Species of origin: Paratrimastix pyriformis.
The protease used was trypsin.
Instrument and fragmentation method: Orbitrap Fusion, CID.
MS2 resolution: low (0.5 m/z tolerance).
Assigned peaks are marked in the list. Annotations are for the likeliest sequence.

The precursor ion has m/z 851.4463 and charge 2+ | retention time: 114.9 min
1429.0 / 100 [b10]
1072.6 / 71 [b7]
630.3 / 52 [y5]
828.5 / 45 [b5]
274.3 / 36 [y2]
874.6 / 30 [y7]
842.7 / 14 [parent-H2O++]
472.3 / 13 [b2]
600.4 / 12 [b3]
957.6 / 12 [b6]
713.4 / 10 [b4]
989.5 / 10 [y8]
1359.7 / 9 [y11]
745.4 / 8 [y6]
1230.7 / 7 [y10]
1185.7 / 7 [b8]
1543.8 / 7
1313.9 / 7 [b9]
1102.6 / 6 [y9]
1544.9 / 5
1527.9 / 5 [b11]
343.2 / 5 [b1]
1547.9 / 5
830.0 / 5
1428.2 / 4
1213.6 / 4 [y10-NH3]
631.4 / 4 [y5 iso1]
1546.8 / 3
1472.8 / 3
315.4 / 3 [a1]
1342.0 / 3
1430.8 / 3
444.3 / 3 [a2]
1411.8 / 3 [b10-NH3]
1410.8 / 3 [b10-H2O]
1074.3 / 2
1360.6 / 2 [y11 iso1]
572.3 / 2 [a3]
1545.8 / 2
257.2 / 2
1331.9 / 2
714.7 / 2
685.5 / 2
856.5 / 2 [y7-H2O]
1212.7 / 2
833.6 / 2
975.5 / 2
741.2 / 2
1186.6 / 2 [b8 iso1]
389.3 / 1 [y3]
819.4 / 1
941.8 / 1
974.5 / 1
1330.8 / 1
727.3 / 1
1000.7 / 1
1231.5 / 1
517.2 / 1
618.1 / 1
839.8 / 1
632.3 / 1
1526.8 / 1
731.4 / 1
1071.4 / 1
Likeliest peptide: [+229.1629]-LEQLDEDLQDVR
P(correct): 99%
Modified residues: a TMT 6/10/11-plex tag on the N-terminus; Molecular formula: C69[13C]4H121N18[15N]O27; Monoisotopic mass: 1700.8784 Da; Error: -0.2 ppm; Share of listed intensity explained: 87%; Bond coverage: 11 of 11; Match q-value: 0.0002; Protein match: 25.3 kDa vesicle transport protein (PAPYR_937, A0ABQ8UT58); Precursor neutral mass: 1700.878 Da; Order taken from the database: none